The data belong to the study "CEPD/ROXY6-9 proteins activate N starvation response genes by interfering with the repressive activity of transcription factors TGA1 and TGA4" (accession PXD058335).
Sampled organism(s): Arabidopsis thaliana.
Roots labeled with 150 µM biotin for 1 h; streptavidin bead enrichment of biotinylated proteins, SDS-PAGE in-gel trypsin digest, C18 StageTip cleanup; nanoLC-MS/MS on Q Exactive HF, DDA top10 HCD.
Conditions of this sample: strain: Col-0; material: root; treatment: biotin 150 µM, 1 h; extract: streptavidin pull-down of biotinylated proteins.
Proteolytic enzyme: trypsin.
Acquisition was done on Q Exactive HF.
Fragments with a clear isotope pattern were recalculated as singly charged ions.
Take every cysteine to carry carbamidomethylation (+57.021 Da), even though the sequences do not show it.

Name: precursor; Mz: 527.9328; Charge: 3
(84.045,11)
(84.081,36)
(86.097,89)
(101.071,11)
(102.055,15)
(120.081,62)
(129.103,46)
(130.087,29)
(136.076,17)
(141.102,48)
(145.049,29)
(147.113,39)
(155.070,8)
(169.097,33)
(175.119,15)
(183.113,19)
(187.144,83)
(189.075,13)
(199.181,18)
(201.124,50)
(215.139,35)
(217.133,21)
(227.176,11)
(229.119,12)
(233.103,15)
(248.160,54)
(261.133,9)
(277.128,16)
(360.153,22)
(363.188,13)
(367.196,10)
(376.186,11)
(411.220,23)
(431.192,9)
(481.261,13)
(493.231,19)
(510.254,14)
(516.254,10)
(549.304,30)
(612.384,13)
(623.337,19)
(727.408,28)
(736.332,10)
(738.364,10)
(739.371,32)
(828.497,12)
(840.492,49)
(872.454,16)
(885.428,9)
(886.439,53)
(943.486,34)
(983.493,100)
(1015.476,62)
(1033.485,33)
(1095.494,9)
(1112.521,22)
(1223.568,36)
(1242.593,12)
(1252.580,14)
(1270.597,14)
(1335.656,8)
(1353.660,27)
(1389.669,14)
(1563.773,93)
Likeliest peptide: EVIQPTIVDPASFK and a calcium ion in place of two protons (+37.947 Da), position not fixed by the fragments [0.40] / other [0.60]
Fragment annotation: imm(E-H2O) (84.045) | imm(K-NH3) (84.081) | imm(L/I) (86.097) | imm(Q) (101.071) | a1 (102.055) | imm(F) (120.081) | y1-H2O (129.103) | y1-NH3 (130.087) | y1 (147.113) | a2 (201.124) | b2 (229.119) | y5 (549.304) | y9 (1015.476) | b9 (1033.485) | y10-NH3 (1095.494) | y10 (1112.521) | y11-NH3 (1223.568) | b12-H2O (1270.597) | y12-H2O (1335.656) | y12 (1353.660)